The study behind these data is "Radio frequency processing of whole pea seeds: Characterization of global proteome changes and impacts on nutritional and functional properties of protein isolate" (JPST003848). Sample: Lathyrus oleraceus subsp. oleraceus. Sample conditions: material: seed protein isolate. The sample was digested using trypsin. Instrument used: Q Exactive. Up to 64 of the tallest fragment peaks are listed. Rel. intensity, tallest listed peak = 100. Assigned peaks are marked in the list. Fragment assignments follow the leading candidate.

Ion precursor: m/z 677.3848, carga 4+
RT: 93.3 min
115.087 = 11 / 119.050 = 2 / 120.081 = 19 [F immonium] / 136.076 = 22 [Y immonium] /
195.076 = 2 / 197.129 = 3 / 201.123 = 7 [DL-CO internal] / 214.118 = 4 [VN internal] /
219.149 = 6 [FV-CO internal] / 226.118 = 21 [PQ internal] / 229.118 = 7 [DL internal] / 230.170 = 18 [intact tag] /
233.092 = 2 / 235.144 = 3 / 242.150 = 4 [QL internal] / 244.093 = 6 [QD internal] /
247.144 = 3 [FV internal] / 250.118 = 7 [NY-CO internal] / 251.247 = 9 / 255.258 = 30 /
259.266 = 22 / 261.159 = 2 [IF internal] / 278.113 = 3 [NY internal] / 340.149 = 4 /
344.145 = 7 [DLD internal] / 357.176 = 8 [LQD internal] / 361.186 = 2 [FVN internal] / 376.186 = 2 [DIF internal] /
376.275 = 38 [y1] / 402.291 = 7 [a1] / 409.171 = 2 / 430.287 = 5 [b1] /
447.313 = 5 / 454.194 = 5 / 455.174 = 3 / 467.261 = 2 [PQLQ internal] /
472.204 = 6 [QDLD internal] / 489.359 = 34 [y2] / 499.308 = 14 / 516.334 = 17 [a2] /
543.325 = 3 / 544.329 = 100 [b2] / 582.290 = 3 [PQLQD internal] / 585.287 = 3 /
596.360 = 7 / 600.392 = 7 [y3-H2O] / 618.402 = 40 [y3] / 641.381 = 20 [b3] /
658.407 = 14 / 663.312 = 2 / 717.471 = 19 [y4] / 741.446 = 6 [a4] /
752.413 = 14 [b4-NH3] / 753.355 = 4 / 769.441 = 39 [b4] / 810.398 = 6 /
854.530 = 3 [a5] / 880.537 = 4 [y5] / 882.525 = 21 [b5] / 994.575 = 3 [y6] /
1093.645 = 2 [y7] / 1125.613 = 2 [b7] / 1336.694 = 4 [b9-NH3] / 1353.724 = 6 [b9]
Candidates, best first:
1. (tmt)-K(lac)NPQLQDLDIFVNYVEIK(tmt) (75%)